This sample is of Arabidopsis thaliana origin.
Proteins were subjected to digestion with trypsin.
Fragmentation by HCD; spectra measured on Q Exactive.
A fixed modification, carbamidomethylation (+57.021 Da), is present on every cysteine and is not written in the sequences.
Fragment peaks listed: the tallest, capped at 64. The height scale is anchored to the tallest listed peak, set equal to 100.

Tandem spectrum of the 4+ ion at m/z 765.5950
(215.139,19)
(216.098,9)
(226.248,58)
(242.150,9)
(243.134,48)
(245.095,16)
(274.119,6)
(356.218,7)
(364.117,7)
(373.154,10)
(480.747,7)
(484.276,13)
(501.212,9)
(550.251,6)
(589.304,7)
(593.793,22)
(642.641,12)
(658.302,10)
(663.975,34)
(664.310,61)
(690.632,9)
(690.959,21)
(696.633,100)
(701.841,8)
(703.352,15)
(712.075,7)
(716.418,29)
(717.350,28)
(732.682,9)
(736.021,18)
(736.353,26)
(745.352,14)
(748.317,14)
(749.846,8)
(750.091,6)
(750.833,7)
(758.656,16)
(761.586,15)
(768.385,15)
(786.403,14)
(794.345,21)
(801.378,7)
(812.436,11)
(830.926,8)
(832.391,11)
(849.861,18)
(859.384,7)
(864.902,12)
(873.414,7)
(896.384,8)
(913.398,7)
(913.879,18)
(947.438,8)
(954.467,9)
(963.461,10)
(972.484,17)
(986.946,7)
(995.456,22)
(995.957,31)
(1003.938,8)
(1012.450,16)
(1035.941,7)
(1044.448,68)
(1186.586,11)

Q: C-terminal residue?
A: Residue: arginine (R).

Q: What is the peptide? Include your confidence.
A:
- IELQSQSWPM[Oxidation]QQSFS[Phospho]PEKENGQTGAR (95%)

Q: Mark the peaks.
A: 215.139: a2, 216.098: internal QS, 242.150: internal LQ, 243.134: b2, 245.095: internal PM[Oxidation], 274.119: internal SW, 356.218: b3, 373.154: internal PM[Oxidation]Q, 480.747: y9^2+, 484.276: b4, 501.212: internal PM[Oxidation]QQ, 589.304: y6, 593.793: y11^2+, 696.633: y18^3+, 701.841: y13-H3PO4^2+, 703.352: y7, 745.352: y14-H3PO4^2+, 750.833: y13^2+, 758.656: y19^3+, 768.385: b7-H2O, 786.403: b7, 794.345: y14^2+, 832.391: y8, 849.861: y15-NH3^2+, 873.414: y16-H3PO4^2+, 913.398: y16-H2O^2+, 913.879: y16-NH3^2+, 954.467: b8-H2O, 972.484: b8, 995.456: y18-H3PO4^2+, 995.957: y18-H3PO4^2+ 13C, 1012.450: y18-CH4SO^2+, 1035.941: y18-NH3^2+, 1044.448: y18^2+, 1186.586: y11

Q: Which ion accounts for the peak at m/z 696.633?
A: For m/z 696.633, the assignment is y18^3+: the last 18 residues (PMQQSFSPEKENGQTGAR), charge 3+.

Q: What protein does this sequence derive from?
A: Serine/threonine-protein kinase STY46 (STY46, F4JTP5), residues 245 to 270; it is shared, with other genes numbering 2.

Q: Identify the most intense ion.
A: m/z 696.633 corresponds to y18^3+, i.e. the last 18 residues (PMQQSFSPEKENGQTGAR), charge 3+.

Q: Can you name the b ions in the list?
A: b2, b3, b4, b7 and b8.